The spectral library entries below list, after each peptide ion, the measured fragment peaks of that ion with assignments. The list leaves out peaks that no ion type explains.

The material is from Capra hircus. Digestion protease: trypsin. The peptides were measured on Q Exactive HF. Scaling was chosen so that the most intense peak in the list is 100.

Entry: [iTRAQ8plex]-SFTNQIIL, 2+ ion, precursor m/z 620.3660
101.071:21 "immonium Q"
132.102:11 "y1"
216.098:19 "TN internal"
243.109:10 "NQ internal"
245.187:22 "y2"
305.210:22 "cleaved tag"
344.158:8 "TNQ internal"
392.240:56 "b1"
511.318:12 "a2"
521.299:16 "b2-H2O"
539.311:55 "b2"
622.344:28 "b3-H2O"
640.358:37 "b3"
736.383:9 "b4-H2O"
754.399:73 "b4"
854.467:30 "a5"
864.448:8 "b5-H2O"
882.458:100 "b5"
Probability correct: 99%

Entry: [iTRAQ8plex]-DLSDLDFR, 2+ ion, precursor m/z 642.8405
112.087:3 "immonium R-NH3"
158.092:10 "y1-NH3"
175.119:26 "y1"
201.124:5 "LS internal"
229.118:4 "DL internal"
305.162:13 "y2-NH3"
316.151:3 "LSD internal"
322.187:100 "y2"
420.236:30 "b1"
431.177:5 "SDLD internal"
505.331:4 "a2"
533.313:5 "b2"
550.294:13 "y4"
620.346:3 "b3"
735.376:17 "b4"
752.363:4 "y6"
848.464:3 "b5"
865.447:10 "y7"
945.460:3 "b6-H2O"
963.487:12 "b6"
Probability correct: 99%

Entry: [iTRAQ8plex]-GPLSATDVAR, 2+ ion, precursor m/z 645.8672
112.087:12 "immonium R-NH3"
158.092:18 "y1-NH3"
175.119:88 "y1"
229.130:18 "y2-NH3"
246.156:15 "y2"
270.109:4 "ATD-H2O internal"
280.167:5 "PLS-H2O internal"
288.118:3 "ATD internal"
298.177:4 "PLS internal"
316.150:5 "TDV internal"
328.200:6 "y3-NH3"
345.225:100 "y3"
362.230:69 "b1"
375.150:11 "SATD internal"
443.228:5 "y4-NH3"
460.254:8 "y4"
544.371:8 "a3"
561.301:12 "y5"
572.370:14 "b3"
585.290:8 "PLSATD internal"
632.339:15 "y6"
641.393:5 "b4-H2O"
701.360:4 "y7-H2O"
719.369:29 "y7"
730.441:9 "b5"
832.453:12 "y8"
929.504:53 "y9"
946.517:28 "b7"
Probability correct: 99%